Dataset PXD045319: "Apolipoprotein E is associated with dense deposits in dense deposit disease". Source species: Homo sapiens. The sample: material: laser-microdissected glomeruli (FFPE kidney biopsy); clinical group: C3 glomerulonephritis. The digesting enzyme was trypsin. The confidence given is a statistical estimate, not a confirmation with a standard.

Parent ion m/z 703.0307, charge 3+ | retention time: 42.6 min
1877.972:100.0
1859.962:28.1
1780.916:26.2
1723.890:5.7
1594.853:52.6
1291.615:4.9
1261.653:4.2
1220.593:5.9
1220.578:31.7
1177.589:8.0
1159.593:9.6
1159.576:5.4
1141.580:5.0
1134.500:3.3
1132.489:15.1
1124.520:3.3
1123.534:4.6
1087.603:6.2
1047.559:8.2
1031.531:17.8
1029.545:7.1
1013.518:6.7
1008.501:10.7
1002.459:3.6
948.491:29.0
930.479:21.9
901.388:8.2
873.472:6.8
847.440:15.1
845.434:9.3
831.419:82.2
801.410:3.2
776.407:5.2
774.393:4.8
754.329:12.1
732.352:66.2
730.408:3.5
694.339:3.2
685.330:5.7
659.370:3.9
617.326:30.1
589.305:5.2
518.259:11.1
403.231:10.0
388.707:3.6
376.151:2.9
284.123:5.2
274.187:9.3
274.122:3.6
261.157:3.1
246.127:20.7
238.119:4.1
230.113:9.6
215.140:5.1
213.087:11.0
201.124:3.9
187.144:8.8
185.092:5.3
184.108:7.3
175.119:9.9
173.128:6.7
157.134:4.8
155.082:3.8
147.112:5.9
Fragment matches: 175.119 -> y1; 274.187 -> y2; 403.231 -> y3; 518.259 -> y4; 617.326 -> y5; 732.352 -> y6; 831.419 -> y7; 1031.531 -> y9; 1594.853 -> y15; 1723.890 -> y16; 1780.916 -> y17; 1877.972 -> y18; 230.113 -> b3; 1177.589 -> b13; 589.305 -> b13^2; 1013.518 -> y9-18; 1859.962 -> y18-18; 1159.593 -> b13-18; 155.082 -> internal-PG; 173.128 -> internal-TV-28; 201.124 -> internal-TV; 284.123 -> internal-PGE
Proposed peptide: AGTPGEPRAPAATVVDVDEVR
Confidence: 99%
PTMs: none
Monoisotopic mass: 2106.0705 Da
Backbone bonds with an ion: 13 of 20
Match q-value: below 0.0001
Protein: Podocin (NPHS2, Q9NP85)
Position in protein: 51-71
Observed mass: 2106.070 Da